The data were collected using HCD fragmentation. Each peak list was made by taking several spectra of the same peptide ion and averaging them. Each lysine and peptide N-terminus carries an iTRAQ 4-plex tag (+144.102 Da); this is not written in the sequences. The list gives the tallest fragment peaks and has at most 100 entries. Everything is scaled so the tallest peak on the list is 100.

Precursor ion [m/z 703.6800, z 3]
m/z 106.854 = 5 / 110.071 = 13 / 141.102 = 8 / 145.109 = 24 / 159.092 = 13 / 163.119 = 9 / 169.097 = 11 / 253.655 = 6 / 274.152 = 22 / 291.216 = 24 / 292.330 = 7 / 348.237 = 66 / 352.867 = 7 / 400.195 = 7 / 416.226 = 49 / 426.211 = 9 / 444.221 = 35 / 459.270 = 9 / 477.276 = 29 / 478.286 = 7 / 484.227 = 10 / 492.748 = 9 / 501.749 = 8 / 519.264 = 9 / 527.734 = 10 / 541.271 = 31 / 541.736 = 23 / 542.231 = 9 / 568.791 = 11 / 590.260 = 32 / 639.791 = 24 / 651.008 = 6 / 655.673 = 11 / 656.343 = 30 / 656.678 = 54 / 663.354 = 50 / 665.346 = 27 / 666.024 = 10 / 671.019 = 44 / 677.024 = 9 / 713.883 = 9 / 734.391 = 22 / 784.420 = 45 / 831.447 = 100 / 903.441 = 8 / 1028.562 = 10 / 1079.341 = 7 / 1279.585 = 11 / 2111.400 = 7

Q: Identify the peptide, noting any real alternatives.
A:
* ETS(ph)PTRGEPVPAWEGK (prob. 90%)
* ET(ph)SPTRGEPVPAWEGK (prob. 5%)
These differ only in where the modification sits.

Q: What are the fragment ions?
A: 831.45 y6, 348.24 y2, 663.35 y4, 416.23 y6²⁺, 784.42 y13²⁺, 671.02 prec-H3PO4³⁺, 444.22 b3-H3PO4, 590.26 b9²⁺, 541.27 b4-H3PO4, 477.28 y3, 145.11 intact tag, 291.22 y1, 639.79 b10²⁺, 541.74 b8²⁺, 734.39 y5, 274.15 b1, 159.09 W immonium, 169.10 internal-PA, 459.27 y3-H2O, 492.75 b8-H3PO4²⁺, 542.23 b8²⁺ 13C, 141.10 internal-PA-CO, 478.29 y3 13C